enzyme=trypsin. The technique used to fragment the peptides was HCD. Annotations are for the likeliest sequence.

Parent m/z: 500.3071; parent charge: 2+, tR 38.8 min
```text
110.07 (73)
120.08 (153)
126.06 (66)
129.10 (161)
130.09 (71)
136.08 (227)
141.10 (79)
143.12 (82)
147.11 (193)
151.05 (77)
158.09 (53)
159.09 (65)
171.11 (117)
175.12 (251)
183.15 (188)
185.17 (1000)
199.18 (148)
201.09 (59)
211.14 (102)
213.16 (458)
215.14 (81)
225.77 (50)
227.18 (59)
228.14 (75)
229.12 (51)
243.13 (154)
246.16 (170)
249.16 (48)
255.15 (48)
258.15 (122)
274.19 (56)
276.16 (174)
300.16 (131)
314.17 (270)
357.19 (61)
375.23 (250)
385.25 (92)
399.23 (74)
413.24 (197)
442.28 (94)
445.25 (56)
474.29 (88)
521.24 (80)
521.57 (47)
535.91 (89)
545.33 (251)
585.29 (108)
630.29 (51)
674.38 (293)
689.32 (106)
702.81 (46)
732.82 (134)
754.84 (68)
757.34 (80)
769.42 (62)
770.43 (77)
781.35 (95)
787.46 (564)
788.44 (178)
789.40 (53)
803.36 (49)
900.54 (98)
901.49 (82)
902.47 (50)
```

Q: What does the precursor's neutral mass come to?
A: The m/z less the proton mass (1.00728), all multiplied by 2, is 998.600 Da.

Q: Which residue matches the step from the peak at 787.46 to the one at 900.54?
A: The residue matching the gap of 113.08 is leucine or isoleucine (L/I), residue mass 113.08.

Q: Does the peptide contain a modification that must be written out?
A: The answer is no.

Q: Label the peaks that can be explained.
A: 129.10 (y1-H2O) | 130.09 (y1-NH3) | 143.12 (internal AV-CO) | 147.11 (y1) | 171.11 (internal AV) | 185.17 (a2) | 199.18 (internal LL-CO) | 201.09 (internal EA) | 213.16 (b2) | 215.14 (internal LE-CO) | 227.18 (internal LL) | 229.12 (internal VE) | 243.13 (internal LE) | 258.15 (y2-H2O) | 276.16 (y2) | 300.16 (internal EAV) | 314.17 (internal LEA) | 375.23 (y3) | 399.23 (internal EAVV) | 413.24 (internal LEAV) | 474.29 (y4) | 545.33 (y5) | 674.38 (y6) | 770.43 (y7-NH3) | 787.46 (y7) | 900.54 (y8)

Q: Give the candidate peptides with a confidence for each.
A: VLLEAVVEK (prob. 99%)

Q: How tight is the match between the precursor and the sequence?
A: Taking 500.3079 as the calculated m/z, the error equals -1.5 ppm.

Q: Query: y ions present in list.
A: y1, y2, y3, y4, y5, y6, y7 and y8.

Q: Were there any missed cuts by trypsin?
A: It has none.

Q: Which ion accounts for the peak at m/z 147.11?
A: m/z 147.11 = y1; the last residue (K), charge 1+.